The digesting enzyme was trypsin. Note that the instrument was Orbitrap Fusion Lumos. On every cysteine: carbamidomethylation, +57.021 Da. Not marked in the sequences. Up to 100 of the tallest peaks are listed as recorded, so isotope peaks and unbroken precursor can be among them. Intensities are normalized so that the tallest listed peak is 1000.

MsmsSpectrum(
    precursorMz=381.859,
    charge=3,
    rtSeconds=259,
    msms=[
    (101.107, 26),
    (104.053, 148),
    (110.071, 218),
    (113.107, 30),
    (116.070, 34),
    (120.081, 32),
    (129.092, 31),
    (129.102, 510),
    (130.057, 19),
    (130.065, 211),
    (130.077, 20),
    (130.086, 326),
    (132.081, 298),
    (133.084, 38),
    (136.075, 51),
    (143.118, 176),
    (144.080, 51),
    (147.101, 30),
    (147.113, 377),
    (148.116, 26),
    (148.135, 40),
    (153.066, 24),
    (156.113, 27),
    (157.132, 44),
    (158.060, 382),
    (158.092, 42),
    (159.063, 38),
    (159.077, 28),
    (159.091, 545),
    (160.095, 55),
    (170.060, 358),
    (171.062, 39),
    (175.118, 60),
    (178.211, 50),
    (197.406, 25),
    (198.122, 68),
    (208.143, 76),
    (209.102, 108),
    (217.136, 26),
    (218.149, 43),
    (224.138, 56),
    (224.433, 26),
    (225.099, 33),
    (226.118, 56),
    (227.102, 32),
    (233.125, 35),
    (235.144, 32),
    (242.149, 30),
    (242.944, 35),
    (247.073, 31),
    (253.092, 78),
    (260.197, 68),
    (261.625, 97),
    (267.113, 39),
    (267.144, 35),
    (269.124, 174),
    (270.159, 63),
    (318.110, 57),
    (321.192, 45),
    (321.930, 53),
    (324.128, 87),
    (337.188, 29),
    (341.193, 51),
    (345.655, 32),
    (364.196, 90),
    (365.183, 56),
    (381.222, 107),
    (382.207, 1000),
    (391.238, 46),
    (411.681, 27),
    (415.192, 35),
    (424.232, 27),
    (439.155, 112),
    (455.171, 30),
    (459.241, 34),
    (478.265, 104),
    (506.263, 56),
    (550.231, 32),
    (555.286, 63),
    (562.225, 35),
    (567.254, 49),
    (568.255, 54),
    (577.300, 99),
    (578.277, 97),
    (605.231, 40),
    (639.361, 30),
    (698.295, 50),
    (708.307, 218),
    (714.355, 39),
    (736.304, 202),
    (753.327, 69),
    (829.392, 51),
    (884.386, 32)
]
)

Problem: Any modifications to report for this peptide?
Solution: None to report.

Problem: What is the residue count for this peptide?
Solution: The peptide has 9 residues.

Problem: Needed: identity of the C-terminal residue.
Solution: Lysine (K).

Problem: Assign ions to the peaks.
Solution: y1 +K 147.113 | y2 +L 260.197 | y3 +M 391.238 | y4 +D 506.263 | y5 +A 577.300 | y6 +H 714.355 | y7 +D 829.392 | y7^2 415.192 | b2^2 +WK 158.092 | b6 753.327 | b7 +M 884.386 | y1-H2O 129.102 | y1-NH3 130.086 | b4-NH3 550.231 | b6-NH3 736.304 | int(ADM) 318.110 | int(DHA) 324.128 | int(DHAD) 439.155 | int(HADM) 455.171 | imm. K 101.107 | imm. M 104.053 | imm. H 110.071 | imm. W 159.091 | y1 iso1 148.116 | imm. W iso1 160.095

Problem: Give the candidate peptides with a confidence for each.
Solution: WKDHADMLK (99%)

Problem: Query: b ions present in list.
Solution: b2, b6 and b7.